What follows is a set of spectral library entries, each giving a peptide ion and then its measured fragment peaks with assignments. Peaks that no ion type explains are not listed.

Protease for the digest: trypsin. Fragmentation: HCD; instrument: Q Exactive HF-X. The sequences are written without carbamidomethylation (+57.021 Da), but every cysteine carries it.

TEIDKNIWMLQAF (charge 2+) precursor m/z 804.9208
1244.649;220 b10, 1131.563;463 b9, 1000.519;436 b8, 814.439;405 b7, 795.913;168 prec-H2O++,
722.373;134 b12++, 701.348;111 b6, 566.287;214 b9++, 500.766;220 b8++, 478.269;102 y4,
373.196;222 int MLQ, 365.185;205 y3, 348.162;119 y3-NH3, 347.176;408 y3-H2O, 344.189;100 b3,
318.130;142 int WM, 313.190;147 int LQA, 245.135;167 int ML, 242.153;802 int LQ, 237.126;347 y2,
231.100;742 b2, 228.137;142 int NI, 217.140;191 int ML-CO, 213.089;221 b2-H2O, 203.105;416 a2,
200.142;102 int NI-CO, 200.105;186 int QA, 166.088;590 y1, 159.094;1000 Imm-W, 120.082;535 Imm-F,
104.054;270 Imm-M, 101.073;311 Imm-Q
Confidence: 99%

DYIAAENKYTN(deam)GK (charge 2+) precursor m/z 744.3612
1284.587;131 b11, 1209.633;110 y11, 1096.541;606 y10, 1078.533;104 y10-H2O, 1025.502;366 y9,
1007.497;75 y9-H2O, 954.463;182 y8, 825.423;141 y7, 735.355;125 prec-H2O++, 711.383;71 y6,
605.318;291 y11++, 583.281;127 y5, 548.775;261 y10++, 513.255;80 y9++, 463.225;170 b4,
420.216;118 y4, 392.187;427 b3, 319.165;247 y3, 279.101;1000 b2, 251.106;629 a2,
244.096;173 int EN, 204.137;509 y2, 186.126;91 y2-H2O, 147.115;83 y1, 136.077;194 Imm-Y,
129.104;295 y1-H2O
Confidence: 99%